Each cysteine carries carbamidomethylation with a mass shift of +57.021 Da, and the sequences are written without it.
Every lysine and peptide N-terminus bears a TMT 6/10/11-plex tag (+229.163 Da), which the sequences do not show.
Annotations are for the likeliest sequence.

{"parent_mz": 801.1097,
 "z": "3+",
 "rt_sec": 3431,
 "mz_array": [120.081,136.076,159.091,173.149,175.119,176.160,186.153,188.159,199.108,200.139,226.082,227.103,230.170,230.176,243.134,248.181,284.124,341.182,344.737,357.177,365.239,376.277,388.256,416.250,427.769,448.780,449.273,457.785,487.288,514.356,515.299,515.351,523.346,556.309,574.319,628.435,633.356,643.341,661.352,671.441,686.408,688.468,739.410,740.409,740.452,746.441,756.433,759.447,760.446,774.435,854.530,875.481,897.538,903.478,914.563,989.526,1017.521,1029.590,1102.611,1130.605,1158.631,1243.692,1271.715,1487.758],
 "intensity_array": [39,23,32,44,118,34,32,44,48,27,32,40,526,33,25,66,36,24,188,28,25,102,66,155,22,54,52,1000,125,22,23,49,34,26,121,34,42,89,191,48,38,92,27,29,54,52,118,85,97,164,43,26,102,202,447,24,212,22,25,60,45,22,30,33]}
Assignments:
* 175.119 = y1 +R
* 688.468 = y4 +GVK
* 344.737 = y4^2
* 914.563 = y6 +PE
* 457.785 = y6^2
* 1029.590 = y7 +D
* 515.299 = y7^2
* 1158.631 = y8 +E
* 1271.715 = y9 +L
* 416.250 = b1 +W
* 487.288 = b2 +A
* 574.319 = b3 +S
* 661.352 = b4 +S
* 774.435 = b5 +L
* 903.478 = b6 +E
* 1017.521 = b7 +N
* 1130.605 = b8 +L
* 1243.692 = b9 +L
* 1487.758 = b11 +ED
* 515.351 = y2-17
* 671.441 = y4-17
* 897.538 = y6-17
* 448.780 = y6-18^2
* 449.273 = y6-17^2
* 556.309 = b3-18
* 643.341 = b4-18
* 388.256 = a1
* 633.356 = a4
* 746.441 = a5
* 875.481 = a6
* 989.526 = a7
* 1102.611 = a8
* 199.108 = internal PE-28
* 227.103 = internal PE
* 243.134 = internal LE
* 284.124 = internal PEG
* 357.177 = internal LEN
* 514.356 = internal GVK
* 740.452 = internal PEGVK
* 159.091 = W immonium
* 230.170 = intact tag
First choice: WASSLENLLEDPEGVKR [almost certain]
Molecular formula: C101[13C]8H175N25[15N]2O33 | Precursor error: +0.7 ppm | Bonds covered: 13 of 16 | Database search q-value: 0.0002 | Precursor neutral mass: 2400.307 Da | Order not shown by the fragments: P12-E13, G14-K16

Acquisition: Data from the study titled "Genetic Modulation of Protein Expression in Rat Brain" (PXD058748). The sample analysed here came from Rattus norvegicus. The sample: material: whole brain. enzyme=trypsin. For these measurements the instrument was Orbitrap Fusion and fragmentation was done by HCD.